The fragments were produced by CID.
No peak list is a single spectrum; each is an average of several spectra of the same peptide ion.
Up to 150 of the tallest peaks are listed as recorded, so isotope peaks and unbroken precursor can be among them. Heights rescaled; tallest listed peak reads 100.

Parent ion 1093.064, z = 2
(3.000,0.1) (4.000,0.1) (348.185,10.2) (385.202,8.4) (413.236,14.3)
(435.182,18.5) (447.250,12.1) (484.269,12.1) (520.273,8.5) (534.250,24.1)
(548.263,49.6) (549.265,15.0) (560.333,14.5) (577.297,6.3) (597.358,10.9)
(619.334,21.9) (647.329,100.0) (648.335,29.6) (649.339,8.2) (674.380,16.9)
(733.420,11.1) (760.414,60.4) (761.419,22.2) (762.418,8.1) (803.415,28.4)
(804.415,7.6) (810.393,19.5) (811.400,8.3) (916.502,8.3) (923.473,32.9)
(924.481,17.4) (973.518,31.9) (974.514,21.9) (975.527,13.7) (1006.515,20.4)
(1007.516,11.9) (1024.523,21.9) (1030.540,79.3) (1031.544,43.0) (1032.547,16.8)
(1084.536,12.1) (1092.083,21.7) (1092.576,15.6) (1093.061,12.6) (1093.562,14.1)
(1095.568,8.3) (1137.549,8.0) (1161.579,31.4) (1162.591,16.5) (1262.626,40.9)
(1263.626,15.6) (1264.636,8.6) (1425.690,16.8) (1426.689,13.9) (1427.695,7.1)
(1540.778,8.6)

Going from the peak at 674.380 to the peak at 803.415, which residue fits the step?
The distance between the peaks is 129.035, which fits the residue mass of glutamate (E), 129.043.

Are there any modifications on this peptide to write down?
No, none.

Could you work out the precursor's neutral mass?
Subtract 1.00728 from the m/z and multiply the result by 2: 2184.113 Da.

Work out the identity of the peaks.
348.185 -> b3+, 413.236 -> AEVL internal, 435.182 -> AYAE internal, 447.250 -> y4+, 520.273 -> a5+, 548.263 -> b5+, 549.265 -> b5+ M+1, 560.333 -> y5+, 619.334 -> a6+, 647.329 -> b6+, 648.335 -> b6+ M+1, 649.339 -> b6+ M+2, 674.380 -> y6+, 760.414 -> b7+, 761.419 -> b7+ M+1, 762.418 -> b7+ M+2, 803.415 -> y7+, 804.415 -> y7+ M+1, 916.502 -> y8+, 923.473 -> b8+, 924.481 -> b8+ M+1, 973.518 -> y9+, 974.514 -> y9+ M+1, 975.527 -> y9+ M+2, 1006.515 -> b9-H2O+, 1007.516 -> b9-H2O+ M+1, 1024.523 -> b9+, 1030.540 -> y10+, 1031.544 -> y10+ M+1, 1032.547 -> y10+ M+2, 1084.536 -> precursor-NH3++, 1093.061 -> precursor++, 1093.562 -> precursor++ M+1, 1137.549 -> b10-H2O+, 1161.579 -> y11+, 1162.591 -> y11+ M+1, 1262.626 -> y12+, 1263.626 -> y12+ M+1, 1264.636 -> y12+ M+2, 1425.690 -> y13+, 1426.689 -> y13+ M+1, 1427.695 -> y13+ M+2

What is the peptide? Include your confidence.
IAYAEVLYTMGGLENLQTAK (firm, 99%)

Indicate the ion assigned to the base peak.
m/z 647.329 is assigned as b6+, that is, the first 6 residues (IAYAEV), charge 1+.

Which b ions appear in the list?
b3, b5, b6, b7, b8 and b9.

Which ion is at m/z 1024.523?
Assignment for m/z 1024.523: b9+, i.e. the first 9 residues (IAYAEVLYT), charge 1+.